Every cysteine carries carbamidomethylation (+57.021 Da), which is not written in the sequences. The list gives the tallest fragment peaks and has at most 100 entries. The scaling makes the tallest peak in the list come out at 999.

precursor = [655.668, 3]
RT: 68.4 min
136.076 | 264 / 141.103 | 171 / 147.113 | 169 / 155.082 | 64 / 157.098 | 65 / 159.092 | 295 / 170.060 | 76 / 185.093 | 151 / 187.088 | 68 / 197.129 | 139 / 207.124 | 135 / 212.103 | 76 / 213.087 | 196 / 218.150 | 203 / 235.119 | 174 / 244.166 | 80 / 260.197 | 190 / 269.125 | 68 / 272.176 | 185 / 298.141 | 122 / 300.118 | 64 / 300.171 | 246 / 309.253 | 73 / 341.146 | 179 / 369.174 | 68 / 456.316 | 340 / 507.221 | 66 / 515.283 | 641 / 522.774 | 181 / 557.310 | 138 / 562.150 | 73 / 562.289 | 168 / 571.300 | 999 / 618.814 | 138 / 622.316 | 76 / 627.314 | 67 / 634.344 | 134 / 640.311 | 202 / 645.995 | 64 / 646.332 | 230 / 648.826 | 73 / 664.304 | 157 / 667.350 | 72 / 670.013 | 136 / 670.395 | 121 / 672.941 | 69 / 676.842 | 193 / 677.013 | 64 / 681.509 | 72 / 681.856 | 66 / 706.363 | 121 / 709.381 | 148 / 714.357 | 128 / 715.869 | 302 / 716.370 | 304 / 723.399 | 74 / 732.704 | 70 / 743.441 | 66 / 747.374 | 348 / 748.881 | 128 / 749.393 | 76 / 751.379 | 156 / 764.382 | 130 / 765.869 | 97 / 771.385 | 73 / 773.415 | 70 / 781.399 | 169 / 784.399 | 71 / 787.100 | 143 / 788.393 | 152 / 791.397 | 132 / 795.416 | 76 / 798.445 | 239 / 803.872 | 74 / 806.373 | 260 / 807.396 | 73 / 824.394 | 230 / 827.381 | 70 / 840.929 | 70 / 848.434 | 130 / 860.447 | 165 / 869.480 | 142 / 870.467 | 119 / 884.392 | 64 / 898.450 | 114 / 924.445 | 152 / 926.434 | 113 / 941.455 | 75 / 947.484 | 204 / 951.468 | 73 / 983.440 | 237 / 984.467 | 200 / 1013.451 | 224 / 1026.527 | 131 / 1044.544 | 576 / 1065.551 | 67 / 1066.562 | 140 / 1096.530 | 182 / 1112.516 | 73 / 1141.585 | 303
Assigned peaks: y1 +K = 147.113, y2 +A = 218.150, y5 +PAE = 515.283, y6 +M = 646.332, y7 +T = 747.374, y8 +L = 860.447, y9 +S = 947.484, y10 +P = 1044.544, y10^2 = 522.774, y11 +P = 1141.585, y11^2 = 571.300, y18^2 = 926.434, b2 +LW = 300.171, b6 = 640.311, b8 +PS = 824.394, y10-H2O = 1026.527, y11-H2O^2 = 562.289, b8-H2O = 806.373, a2 = 272.176, int. PAE = 298.141, int. DPS = 300.118, int. AGPD = 341.146, int. SPPS = 369.174, int. PPSLTM = 627.314, immonium W = 159.092
Best hit: LWAGPDPSPPSLTMPAEAK - firm, 99%
Modified residues: none
Molecular formula: C89H137N21O27S
Calculated monoisotopic mass: 1963.9713 Da
Source protein: Zinc finger protein 462 (ZNF462, Q96JM2)
Species: Homo sapiens
Measured neutral mass: 1963.982 Da

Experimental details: Organism: Homo sapiens. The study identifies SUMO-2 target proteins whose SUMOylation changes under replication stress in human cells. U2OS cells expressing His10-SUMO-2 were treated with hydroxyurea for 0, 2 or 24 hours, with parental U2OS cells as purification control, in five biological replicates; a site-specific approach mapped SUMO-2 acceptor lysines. Digestion enzyme: trypsin. Fragmentation was carried out by HCD.